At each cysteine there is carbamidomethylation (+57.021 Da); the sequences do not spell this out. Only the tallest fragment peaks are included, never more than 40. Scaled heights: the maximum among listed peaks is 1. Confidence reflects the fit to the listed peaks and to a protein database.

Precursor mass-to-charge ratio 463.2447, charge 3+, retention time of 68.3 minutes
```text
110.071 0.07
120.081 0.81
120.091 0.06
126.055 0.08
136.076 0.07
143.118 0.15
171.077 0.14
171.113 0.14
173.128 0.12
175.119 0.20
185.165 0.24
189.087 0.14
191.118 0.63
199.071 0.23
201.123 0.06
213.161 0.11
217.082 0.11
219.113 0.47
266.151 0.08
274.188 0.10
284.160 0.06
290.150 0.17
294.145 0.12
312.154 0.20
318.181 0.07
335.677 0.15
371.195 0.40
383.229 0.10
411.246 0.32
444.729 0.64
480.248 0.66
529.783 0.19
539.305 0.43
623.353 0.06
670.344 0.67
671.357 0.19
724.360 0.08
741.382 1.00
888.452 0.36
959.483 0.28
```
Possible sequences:
#1 ESLVAFAMQHVR - secure
Chemical formula: C61H98N18O17S
Monoisotopic mass: 1386.7078 Da
Error: +3.2 ppm
Bond coverage: 10 of 11
Protein match: DnaJ homolog subfamily C member 10 (Dnajc10, Q9DC23)
Position in protein: 223-234
Labelled peaks: 741.38 -> y_6, 120.08 -> imm. F, 670.34 -> y_5, 480.25 -> y_8++, 444.73 -> y_7++, 191.12 -> internal AF-CO, 219.11 -> internal AF, 539.31 -> y_4, 371.20 -> y_6++, 888.45 -> y_7, 411.25 -> y_3, 959.48 -> y_8, 185.17 -> internal LV-CO, 199.07 -> b_2-H2O, 175.12 -> y_1, 312.15 -> b_3-H2O, 529.78 -> y_9++, 290.15 -> internal AFA, 143.12 -> internal VA-CO, 335.68 -> y_5++, 171.11 -> internal VA, 189.09 -> a_2, 173.13 -> internal SL-CO, 217.08 -> b_2, 213.16 -> internal LV, 274.19 -> y_2, 724.36 -> y_6-NH3, 318.18 -> internal VAF, 110.07 -> imm. H, 201.12 -> internal SL

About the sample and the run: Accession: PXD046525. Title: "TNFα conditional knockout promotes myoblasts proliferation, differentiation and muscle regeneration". Sample organism: Mus musculus. Recorded for this sample: material: primary myoblasts; genotype: floxed control (Tnf flox); time: 2 days differentiation; extract: nuclear protein fraction. Protein cleavage by trypsin. Measured on Orbitrap Exploris 480 (HCD).